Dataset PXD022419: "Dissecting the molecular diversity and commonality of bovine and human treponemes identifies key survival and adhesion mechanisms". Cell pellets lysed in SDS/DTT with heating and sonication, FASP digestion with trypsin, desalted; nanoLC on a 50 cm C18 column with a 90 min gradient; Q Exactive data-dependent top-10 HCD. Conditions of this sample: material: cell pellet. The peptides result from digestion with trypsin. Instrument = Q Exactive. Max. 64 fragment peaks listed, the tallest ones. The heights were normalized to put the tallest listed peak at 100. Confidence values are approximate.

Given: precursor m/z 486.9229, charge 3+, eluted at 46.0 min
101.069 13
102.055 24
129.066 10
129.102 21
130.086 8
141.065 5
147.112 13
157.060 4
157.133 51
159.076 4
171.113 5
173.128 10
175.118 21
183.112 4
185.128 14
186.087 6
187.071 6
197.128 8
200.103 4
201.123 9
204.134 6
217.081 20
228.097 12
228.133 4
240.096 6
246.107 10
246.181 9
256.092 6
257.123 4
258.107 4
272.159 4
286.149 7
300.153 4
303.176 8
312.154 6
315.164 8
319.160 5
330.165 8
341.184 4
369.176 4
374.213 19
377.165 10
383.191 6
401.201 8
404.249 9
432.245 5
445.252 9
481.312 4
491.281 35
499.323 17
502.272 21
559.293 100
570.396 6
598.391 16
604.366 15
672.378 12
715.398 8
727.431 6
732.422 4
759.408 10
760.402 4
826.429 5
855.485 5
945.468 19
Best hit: AISEIGESLGGAAQR (99%)
Calculated mass: 1457.7474 Da; Precursor error: -0.4 ppm; Intensity explained: 62%; Protein match: P83100 family protein (HMPREF9195_00864, A0AA87NV34); Observed mass: 1457.747 Da
Explained peaks: {"101.069": "immonium Q", "102.055": "immonium E", "129.066": "internal-GA", "157.133": "a(2)", "159.076": "internal-GE-CO", "171.113": "internal-IG", "173.128": "internal-IS-CO", "175.118": "y(1)", "183.112": "internal-IS-H2O", "185.128": "b(2)", "186.087": "internal-GGA", "187.071": "internal-GE", "200.103": "internal-AQ", "201.123": "internal-IS", "217.081": "internal-SE", "228.133": "internal-LGG", "257.123": "internal-GGAA", "272.159": "b(3)", "286.149": "y(2)-NH3", "300.153": "internal-EIG", "303.176": "y(2)", "312.154": "internal-ISE-H2O", "315.164": "internal-SLGG", "330.165": "internal-ISE", "374.213": "y(3)", "383.191": "b(4)-H2O", "401.201": "b(4)", "445.252": "y(4)", "502.272": "y(5)", "559.293": "y(6)", "672.378": "y(7)", "759.408": "y(8)", "945.468": "y(10)"}
Likely co-fragmented peptide: KLLSGVEQISSAVK, charge 3, m/z 486.96; its peaks: y(1) 147.112, y(2) 246.181, y(4) 404.249, y(5) 491.281, b(5) 499.323, b(6) 598.391, y(6) 604.366, b(7) 727.431, y(7) 732.422, b(8) 855.485